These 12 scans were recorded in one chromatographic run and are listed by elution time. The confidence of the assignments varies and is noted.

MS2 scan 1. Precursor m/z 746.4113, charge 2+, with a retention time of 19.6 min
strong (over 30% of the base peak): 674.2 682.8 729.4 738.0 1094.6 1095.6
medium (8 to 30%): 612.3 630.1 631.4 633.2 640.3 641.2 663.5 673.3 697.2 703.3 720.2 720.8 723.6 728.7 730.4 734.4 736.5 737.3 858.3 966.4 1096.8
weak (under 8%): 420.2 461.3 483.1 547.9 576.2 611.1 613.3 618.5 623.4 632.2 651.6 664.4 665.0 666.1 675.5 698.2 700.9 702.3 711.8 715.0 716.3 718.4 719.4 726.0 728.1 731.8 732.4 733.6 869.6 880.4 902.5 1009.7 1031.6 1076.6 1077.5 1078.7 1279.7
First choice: VLGKPKQEELNSK, carrying a sodium ion in place of a proton (+21.982 Da) at an undetermined site (0.90)
Protein's organism: Mus musculus
Peak identities: 1094.6: y9 | 1095.6: y9 M+1 | 697.2: y12++ | 640.3: y11++ | 630.1: b11++ | 734.4: b7-NH3 | 737.3: precursor-H2O++ | 612.3: y5 | 631.4: y11-H2O++ | 880.4: b8 | 1279.7: y11 | 547.9: y9++ | 1077.5: y9-NH3 | 1031.6: b9 | 1076.6: y9-H2O | 461.3: y4 | 1078.7: y9-NH3 M+1 | 623.4: b6 | 613.3: y5 M+1

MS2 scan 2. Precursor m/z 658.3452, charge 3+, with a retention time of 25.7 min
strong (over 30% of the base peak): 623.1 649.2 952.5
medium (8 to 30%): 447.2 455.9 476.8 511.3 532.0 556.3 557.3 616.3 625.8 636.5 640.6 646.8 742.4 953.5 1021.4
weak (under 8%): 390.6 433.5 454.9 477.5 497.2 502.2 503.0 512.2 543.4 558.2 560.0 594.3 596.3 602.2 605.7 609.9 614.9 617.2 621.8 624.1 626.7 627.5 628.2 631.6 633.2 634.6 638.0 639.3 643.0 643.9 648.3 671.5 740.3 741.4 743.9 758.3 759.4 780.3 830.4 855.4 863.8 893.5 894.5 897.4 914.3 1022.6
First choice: unassigned

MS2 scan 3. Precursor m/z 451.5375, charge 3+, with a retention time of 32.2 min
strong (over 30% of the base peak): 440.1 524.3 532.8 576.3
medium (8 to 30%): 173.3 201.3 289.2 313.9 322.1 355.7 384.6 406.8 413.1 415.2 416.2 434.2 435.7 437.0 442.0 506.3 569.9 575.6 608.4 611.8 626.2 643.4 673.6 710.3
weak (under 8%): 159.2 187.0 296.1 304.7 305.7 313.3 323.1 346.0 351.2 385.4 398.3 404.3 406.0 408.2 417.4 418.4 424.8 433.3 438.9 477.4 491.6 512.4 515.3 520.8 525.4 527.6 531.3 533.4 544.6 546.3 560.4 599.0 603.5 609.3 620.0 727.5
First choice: HGESLWN(-nh3)QENR (0.70); else HGESLWNQ(-nh3)ENR (0.05)
The peaks do not settle the modification site.
Peak identities for the leading candidate: 524.3: b5 | 532.8: b9++ | 415.2: y6++ | 289.2: y2 | 608.4: y10++ | 322.1: y5++ | 355.7: b6++ | 506.3: y8-H2O++ or b5-H2O | 643.4: y5 | 710.3: b6 | 159.2: imm(W) | 525.4: b5 M+1 | 546.3: y4 | 515.3: y8++ | 404.3: b7++ | 296.1: a3

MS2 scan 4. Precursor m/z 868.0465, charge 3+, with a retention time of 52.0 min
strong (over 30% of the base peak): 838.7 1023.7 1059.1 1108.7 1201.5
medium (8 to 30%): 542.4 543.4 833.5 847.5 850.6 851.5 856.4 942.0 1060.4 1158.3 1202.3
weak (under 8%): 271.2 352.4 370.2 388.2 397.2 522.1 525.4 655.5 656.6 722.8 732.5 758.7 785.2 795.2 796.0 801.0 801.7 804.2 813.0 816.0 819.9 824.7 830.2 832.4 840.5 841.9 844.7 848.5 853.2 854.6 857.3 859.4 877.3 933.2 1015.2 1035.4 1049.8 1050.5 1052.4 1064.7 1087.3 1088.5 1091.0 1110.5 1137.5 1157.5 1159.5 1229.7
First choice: (cam)-GSSVVAYEGQSWHDYC(cam)FHC(cam)KK (0.35)
Peak identities: 1201.5: y19++ | 850.6: b8 | 370.2: b4-H2O | 832.4: b8-H2O | 388.2: b4 | 1035.4: b10

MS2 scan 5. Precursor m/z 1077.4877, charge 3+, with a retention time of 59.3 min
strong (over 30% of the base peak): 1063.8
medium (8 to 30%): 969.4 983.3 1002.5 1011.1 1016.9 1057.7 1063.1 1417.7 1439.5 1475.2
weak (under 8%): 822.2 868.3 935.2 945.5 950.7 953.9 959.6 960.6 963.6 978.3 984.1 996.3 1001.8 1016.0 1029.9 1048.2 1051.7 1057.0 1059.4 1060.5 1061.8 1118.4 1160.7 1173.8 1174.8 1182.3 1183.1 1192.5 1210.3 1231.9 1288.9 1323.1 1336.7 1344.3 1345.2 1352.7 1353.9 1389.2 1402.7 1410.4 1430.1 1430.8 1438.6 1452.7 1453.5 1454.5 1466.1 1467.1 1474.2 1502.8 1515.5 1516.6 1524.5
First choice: no confident match

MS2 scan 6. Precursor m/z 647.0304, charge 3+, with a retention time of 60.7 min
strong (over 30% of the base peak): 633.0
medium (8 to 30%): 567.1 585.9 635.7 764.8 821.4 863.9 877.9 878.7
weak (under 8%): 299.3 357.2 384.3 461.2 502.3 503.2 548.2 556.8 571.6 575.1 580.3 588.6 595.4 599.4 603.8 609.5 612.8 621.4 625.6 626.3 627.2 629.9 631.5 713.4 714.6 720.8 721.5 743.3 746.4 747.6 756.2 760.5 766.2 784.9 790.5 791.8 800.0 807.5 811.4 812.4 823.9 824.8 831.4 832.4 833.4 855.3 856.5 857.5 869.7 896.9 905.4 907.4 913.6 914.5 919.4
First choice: no confident match

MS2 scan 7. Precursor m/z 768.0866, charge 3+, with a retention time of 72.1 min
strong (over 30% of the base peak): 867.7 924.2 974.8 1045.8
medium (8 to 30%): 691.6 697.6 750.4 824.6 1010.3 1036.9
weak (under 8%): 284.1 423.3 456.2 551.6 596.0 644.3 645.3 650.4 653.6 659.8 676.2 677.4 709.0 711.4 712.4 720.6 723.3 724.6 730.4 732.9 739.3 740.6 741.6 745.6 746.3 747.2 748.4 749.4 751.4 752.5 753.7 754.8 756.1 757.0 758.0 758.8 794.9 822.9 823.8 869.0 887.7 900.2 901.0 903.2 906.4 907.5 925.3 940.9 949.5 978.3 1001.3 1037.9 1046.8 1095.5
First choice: IVAATLSDPE(cam)LFKEWKGNVK (0.15); else IVAATLSD(cam)PELFKEWKGNVK (0.10); else IVAATLSDPELFKEWK(cam)GNVK (0.05)
The peaks do not settle the modification site.
Peak identities for the leading candidate: 1045.8: y18++ | 974.8: y16++ | 867.7: y14++ | 924.2: y15++ | 1010.3: y17++ | 1036.9: y18-H2O++ or y18-NH3++ | 691.6: y18-H2O+++ | 697.6: y18+++

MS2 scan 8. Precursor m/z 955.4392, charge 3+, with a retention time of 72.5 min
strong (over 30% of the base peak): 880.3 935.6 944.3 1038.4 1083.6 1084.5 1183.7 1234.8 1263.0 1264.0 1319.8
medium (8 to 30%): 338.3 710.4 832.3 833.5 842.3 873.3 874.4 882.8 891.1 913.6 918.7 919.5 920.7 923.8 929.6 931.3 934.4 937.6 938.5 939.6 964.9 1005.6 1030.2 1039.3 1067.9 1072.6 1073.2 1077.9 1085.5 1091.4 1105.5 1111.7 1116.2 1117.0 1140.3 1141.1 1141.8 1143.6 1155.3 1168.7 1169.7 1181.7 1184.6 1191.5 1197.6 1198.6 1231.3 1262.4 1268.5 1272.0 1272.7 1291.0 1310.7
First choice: QVIGTGSFFPKGEDFYC(cam)VTC(cam)H(cam)ETK (0.20); else QVIGTGSFFPKGEDFYC(cam)VTC(cam)HE(cam)TK (0.15)
The peaks do not settle the modification site.
Peak identities for the leading candidate: 1263.0: y21++ | 1038.4: y16++ | 1183.7: y19++ | 937.6: b9 | 1155.3: y18++ | 1111.7: y17++ | 919.5: b9-H2O | 964.9: y15++ | 1067.9: b19++ | 931.3: y7 | 832.3: y6 | 1091.4: y8 | 873.3: b22+++

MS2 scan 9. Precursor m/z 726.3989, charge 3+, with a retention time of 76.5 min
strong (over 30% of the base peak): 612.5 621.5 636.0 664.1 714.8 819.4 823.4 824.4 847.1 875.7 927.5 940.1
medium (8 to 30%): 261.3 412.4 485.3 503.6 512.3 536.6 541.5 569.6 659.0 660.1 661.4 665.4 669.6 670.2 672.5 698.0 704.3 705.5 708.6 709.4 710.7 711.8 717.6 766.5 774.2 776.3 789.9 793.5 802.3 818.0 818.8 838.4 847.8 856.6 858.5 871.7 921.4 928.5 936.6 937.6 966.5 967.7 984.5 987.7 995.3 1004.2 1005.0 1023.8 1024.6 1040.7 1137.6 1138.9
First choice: AVEKLSVEALNSLTGEFK(cam)GK (0.55); else AVEKLSVEALNSLTGE(cam)FKGK (0.10); else AVEKLSVEALNSLTGEFKGK(cam) (0.05)
The peaks do not settle the modification site.
Peak identities for the leading candidate: 823.4: y7 | 819.4: y15++ | 621.5: b12++ | 875.7: y16++ | 612.5: b12-H2O++ | 824.4: y7 M+1 | 927.5: b9 | 1004.2: y18++ | 705.5: y6-NH3 | 536.6: y4 | 1023.8: y9 | 661.4: y12++ | 541.5: b5 | 1137.6: y10 | 665.4: y5 | 856.6: b8 | 1040.7: b10 | 1024.6: y9 M+1 | 936.6: y8 | 987.7: b18++

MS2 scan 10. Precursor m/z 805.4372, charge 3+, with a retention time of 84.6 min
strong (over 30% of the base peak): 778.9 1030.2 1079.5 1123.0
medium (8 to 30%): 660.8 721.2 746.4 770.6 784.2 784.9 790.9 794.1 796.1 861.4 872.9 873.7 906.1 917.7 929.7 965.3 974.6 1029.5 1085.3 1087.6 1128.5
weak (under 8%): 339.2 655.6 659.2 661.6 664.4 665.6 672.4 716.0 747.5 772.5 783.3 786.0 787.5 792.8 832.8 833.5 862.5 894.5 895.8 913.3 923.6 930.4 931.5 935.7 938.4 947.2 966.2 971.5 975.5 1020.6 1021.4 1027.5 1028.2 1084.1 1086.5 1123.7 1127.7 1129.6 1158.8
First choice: (cam)-LSVEALNSLTGEFKGKYYPLK (0.75)
Peak identities: 1079.5: y19++ | 1123.0: y20++ | 965.3: y17++ | 1029.5: b18++ or y18++ | 929.7: y16++ | 872.9: y15++ | 784.2: b7 | 716.0: y12++ | 772.5: y13++

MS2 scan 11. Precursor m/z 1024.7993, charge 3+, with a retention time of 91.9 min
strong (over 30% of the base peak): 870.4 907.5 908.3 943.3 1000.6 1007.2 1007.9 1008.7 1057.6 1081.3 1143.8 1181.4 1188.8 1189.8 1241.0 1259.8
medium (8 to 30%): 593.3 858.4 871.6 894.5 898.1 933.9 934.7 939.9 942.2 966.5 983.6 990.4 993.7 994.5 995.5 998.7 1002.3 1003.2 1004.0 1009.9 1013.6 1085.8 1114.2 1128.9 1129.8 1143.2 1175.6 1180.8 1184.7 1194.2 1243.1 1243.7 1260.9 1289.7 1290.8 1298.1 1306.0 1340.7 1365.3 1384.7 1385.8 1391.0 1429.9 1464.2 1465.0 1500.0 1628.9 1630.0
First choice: LTEDEVEKLMAGQEDSN(-nh3)GC(cam)INYEAFVK (0.60); else LTEDEVEKLMAGQ(-nh3)EDSNGC(cam)INYEAFVK (0.10)
The peaks do not settle the modification site.
Peak identities for the leading candidate: 943.3: y17++ | 870.4: y7 | 907.5: y16++ | 1259.8: b11 | 1188.8: b10 | 1189.8: b10 M+1 | 1241.0: b22++ | 1143.8: y9 | 1057.6: b9 | 1384.7: y12 | 983.6: y8 | 593.3: y5 | 1429.9: y25++ | 1260.9: b11 M+1 | 1243.1: y22++ | 1628.9: y14 | 1385.8: y12 M+1 | 1365.3: y24++ | 1630.0: y14 M+1 | 871.6: y7 M+1 | 1340.7: b24++

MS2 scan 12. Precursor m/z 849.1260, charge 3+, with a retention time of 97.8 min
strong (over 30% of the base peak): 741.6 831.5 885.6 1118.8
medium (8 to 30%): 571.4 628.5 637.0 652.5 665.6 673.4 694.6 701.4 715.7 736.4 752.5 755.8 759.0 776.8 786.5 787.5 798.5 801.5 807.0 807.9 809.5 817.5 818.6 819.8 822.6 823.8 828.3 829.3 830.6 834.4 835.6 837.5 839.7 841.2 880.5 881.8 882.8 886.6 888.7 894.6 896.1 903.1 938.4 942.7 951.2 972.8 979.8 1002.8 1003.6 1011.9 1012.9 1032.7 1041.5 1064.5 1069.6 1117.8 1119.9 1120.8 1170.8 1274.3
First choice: TGVKDLTAVSNNAGVDN(deam)FGLGLLLR (0.40); else TGVKDLTAVSN(deam)NAGVDNFGLGLLLR (0.25); else TGVKDLTAVSNN(deam)AGVDNFGLGLLLR (0.20)
The peaks do not settle the modification site.
Protein's organism: Mus musculus
Peak identities for the leading candidate: 741.6: y7 | 885.6: b9 | 1118.8: y10 | 571.4: y5 | 888.7: y8 | 787.5: y15++ | 886.6: b9 M+1 | 786.5: b8 | 1119.9: y10 M+1 | 880.5: y17++ | 1003.6: y9 | 903.1: b18++ | 1069.6: b11-NH3 | 673.4: y13++

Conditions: Derived from Mus musculus. Proteomic study of mouse soleus muscle under altered gravity (spaceflight, hypergravity and hindlimb unloading) to find gravity-responsive proteins linked to muscle and bone loss. Muscles from male C57BL/6J mice were analysed against matched controls, and soluble and insoluble protein fractions appear to have been measured separately. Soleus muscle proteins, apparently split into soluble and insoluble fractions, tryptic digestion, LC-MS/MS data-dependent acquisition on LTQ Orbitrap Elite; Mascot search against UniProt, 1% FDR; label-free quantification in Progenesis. Conditions of this sample: strain: C57BL/6J; material: soleus muscle; treatment: hypergravity. Proteolysis was carried out with trypsin. The peptides were measured on LTQ Orbitrap Elite. Fragment m/z values are accurate only to about 0.5.